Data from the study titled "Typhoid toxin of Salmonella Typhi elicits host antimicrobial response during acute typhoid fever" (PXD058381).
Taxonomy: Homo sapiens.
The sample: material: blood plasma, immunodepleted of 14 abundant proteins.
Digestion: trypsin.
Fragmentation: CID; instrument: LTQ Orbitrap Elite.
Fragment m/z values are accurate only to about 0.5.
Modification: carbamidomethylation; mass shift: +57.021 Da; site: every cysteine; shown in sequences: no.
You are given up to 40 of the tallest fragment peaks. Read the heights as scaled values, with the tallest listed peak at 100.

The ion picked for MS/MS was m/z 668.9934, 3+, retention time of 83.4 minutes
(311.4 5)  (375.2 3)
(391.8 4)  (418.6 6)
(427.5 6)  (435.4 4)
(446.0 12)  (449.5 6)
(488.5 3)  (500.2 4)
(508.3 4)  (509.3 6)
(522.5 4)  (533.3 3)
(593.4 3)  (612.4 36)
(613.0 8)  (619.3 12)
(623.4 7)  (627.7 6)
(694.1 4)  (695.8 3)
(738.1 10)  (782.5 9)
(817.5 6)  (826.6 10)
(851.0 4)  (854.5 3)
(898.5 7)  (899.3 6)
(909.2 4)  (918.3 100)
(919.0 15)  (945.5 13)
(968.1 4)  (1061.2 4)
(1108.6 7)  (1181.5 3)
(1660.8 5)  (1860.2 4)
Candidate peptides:
#1 AVGS[Dehydrated]GATFSHYYYMILSR | 45%
#2 AVGSGAT[Dehydrated]FSHYYYMILSR | 30%
The site of the modification is ambiguous.
Observed mass: 2003.958 Da
Assigned peaks (top candidate):
y3 375.2
y6++ 391.8
b10++ 449.5
y4 488.5
b7-H2O 508.3
y15+++ 593.4
b12++ 612.4
y5 619.3
y9++ 623.4
b13++ 694.1
y6 782.5
y13-H2O++ 817.5
y13++ 826.6
y16-H2O++ 909.2
y16++ 918.3
y7 945.5
y8 1108.6